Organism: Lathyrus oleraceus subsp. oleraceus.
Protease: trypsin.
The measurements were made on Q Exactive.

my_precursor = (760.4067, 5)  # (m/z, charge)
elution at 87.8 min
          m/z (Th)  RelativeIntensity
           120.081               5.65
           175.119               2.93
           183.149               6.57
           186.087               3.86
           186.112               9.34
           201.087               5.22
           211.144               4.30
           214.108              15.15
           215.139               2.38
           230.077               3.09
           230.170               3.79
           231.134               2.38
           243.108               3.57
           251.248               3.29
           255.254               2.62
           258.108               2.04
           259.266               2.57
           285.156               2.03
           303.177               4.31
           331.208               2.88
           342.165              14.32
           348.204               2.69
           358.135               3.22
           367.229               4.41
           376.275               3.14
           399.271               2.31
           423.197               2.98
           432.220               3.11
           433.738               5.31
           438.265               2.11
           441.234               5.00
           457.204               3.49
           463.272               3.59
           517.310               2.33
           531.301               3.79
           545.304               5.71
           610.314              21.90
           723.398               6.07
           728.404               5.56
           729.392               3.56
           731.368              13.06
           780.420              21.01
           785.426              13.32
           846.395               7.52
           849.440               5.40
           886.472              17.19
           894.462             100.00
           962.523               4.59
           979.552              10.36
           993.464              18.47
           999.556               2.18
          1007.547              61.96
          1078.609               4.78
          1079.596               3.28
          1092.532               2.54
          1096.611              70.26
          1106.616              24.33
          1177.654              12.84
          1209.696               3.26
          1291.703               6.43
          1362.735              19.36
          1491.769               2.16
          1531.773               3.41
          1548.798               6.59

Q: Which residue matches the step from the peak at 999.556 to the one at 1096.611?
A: A residue mass of 97.053, that of proline (P), matches the observed gap of 97.055.

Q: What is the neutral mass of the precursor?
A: 3796.997 Da; that is (m/z − 1.00728) times 5.

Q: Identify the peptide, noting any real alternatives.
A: [TMT6plex]-HAGDLGNIVANAEGVAEATIVDNQIPLTGPNSVVGR
Probability: 0.99
Could also be: n/a

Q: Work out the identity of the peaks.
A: 894.462: b7, 1096.611: y11, 1007.547: b8, 1106.616: b9, 610.314: b4, 780.420: b6, 1362.735: b12, 886.472: y9, 785.426: y8, 1177.654: b10, 979.552: a8, 1548.798: b14, 183.149: internal IP-CO, 1291.703: b11, 723.398: b5, 728.404: y7, 201.087: internal AE, 1078.609: y11-H2O, 367.229: b1, 211.144: internal IP, 186.087: internal AN, 230.170: whole tag, 243.108: internal NQ, 457.204: internal VDNQ, 1531.773: b14-NH3, 1209.696: y12, 358.135: internal DNQ, 230.077: internal DN, 175.119: y1, 331.208: y3, 215.139: internal TI, 517.310: y5, 999.556: y10, 1491.769: b13, 438.265: b2, 258.108: internal AEG, 285.156: internal LGN

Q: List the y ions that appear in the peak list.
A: y1, y3, y5, y7, y8, y9, y10, y11 and y12.

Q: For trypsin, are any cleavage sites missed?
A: None were missed.

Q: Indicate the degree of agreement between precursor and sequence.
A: Since the calculated m/z is 760.4055, the error works out to +1.6 ppm.